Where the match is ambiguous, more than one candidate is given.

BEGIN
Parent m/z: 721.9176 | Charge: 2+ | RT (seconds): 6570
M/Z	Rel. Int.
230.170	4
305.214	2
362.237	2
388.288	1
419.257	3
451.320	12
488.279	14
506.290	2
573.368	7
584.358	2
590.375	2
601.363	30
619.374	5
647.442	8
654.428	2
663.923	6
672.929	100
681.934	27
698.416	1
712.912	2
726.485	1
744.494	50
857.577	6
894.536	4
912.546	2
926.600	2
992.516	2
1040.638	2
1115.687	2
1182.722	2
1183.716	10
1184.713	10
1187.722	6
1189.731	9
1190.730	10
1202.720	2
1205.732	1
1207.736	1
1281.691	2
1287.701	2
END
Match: [TMTpro]-GGS[Phospho]LPPVK[TMTpro] (firm, 99%)
Molecular formula: C50[13C]14H110N11[15N]4O19P
Cleavages seen: 6 of 7
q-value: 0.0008
Source protein: Metastasis-associated protein MTA1 (MTA1, Q13330)
Location: 637-644
Species: Homo sapiens
Neutral mass: 1441.821 Da
Order not shown by the fragments: P6-V7
Ion assignments: 672.929 is p-H3PO4++; 744.494 is y4; 601.363 is b4-H3PO4; 488.279 is b3-H3PO4; 451.320 is y1; 647.442 is y3; 857.577 is y5; 894.536 is b7-H3PO4; 419.257 is b2; 305.214 is cleaved tag; 362.237 is b1; 992.516 is b7; 712.912 is p-H2O++; 926.600 is y6-H3PO4; 726.485 is y4-H2O; 698.416 is b5-H3PO4

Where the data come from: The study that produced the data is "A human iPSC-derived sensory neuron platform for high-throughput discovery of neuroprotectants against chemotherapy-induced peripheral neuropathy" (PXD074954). Sample from Homo sapiens. The sample: run type: fraction series; extract: Fe-NTA phosphopeptide enrichment; fraction: 1. The proteins underwent trypsin digestion. MS/MS on Orbitrap Ascend, fragmentation by HCD.